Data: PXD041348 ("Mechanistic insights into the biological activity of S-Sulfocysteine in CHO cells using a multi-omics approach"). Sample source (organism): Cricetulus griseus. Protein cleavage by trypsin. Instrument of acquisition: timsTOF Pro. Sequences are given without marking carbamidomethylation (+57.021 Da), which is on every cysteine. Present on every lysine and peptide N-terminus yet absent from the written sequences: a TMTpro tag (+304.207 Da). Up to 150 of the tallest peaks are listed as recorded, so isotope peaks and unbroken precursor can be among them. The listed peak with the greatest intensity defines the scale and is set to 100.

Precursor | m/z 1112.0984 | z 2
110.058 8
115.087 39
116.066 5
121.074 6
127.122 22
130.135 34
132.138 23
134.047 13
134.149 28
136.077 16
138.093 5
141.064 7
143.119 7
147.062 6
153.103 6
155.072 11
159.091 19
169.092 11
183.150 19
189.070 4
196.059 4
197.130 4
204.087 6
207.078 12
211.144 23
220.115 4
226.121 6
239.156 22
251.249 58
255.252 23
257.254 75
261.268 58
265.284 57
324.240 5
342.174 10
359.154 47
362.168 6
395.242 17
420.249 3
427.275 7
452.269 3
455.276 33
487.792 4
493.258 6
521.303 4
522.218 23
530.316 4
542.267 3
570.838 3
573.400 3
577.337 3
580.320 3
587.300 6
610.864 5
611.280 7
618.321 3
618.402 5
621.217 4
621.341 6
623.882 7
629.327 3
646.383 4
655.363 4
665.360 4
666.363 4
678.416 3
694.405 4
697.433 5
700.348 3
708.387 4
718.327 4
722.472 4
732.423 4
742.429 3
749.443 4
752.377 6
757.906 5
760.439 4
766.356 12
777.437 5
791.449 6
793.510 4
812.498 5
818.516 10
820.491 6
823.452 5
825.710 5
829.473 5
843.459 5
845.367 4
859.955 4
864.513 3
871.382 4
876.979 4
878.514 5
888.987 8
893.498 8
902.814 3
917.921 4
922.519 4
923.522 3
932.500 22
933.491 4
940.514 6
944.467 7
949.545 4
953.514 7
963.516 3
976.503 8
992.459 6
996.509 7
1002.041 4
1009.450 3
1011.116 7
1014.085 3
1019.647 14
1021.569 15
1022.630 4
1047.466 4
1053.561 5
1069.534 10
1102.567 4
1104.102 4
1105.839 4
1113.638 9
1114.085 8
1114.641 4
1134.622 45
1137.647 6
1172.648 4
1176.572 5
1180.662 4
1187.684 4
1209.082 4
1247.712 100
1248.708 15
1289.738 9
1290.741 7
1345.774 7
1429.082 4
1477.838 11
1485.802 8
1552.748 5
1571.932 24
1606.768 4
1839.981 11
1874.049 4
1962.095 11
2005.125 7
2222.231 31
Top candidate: VVAPFMANIPLLMYPQD (firm)
PTMs: only the fixed ones | Error: +0.8 ppm | Matched intensity: 25% | Bond coverage: 9 of 16 | Termini: one end was not made by the enzyme
Fragment ions: 359.154 y3; 522.218 y4; 766.356 y6; 1552.748 y13; 818.516 b5; 949.545 b6; 1134.622 b8; 1247.712 b9; 1962.095 b15; 136.077 Y immonium; 127.122 reporter ion; 130.135 reporter ion; 132.138 reporter ion; 134.149 reporter ion; 1248.708 b9 isotope